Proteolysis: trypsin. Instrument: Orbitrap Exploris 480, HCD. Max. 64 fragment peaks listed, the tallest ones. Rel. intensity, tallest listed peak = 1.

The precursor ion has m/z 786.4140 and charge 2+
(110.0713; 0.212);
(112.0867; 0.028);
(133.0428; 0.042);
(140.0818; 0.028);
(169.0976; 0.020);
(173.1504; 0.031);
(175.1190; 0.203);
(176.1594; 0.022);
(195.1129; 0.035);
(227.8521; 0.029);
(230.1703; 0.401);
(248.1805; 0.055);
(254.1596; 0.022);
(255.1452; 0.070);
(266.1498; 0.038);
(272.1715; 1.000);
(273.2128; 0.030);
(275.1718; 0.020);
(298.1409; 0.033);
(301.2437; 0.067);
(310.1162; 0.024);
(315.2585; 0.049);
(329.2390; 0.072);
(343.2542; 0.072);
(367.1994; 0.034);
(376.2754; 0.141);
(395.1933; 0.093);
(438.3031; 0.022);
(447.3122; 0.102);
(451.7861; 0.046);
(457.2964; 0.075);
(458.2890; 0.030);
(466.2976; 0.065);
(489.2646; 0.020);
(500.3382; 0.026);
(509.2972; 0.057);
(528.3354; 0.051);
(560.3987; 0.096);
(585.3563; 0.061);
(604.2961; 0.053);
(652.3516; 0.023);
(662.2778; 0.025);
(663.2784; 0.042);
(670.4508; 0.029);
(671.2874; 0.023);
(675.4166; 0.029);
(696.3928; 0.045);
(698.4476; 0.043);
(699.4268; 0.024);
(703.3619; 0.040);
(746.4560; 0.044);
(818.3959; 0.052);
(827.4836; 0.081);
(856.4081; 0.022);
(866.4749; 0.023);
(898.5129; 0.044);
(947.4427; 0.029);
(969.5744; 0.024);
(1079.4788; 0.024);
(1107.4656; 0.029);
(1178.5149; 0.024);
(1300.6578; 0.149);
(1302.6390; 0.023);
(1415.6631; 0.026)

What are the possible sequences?
[+229.1629]-LNAGLQ[+0.9840]AASEDPR (0.98)

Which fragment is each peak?
112.0867 imm(R-NH3)
175.1190 y1+
230.1703 tag ion
254.1596 y2-H2O+
255.1452 y2-NH3+
272.1715 y2+
315.2585 a1+
343.2542 b1+
457.2964 b2+
500.3382 a3+
528.3354 b3+
585.3563 b4+
827.4836 b6+
898.5129 b7+
1300.6578 b11+

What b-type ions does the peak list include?
b1, b2, b3, b4, b6, b7 and b11.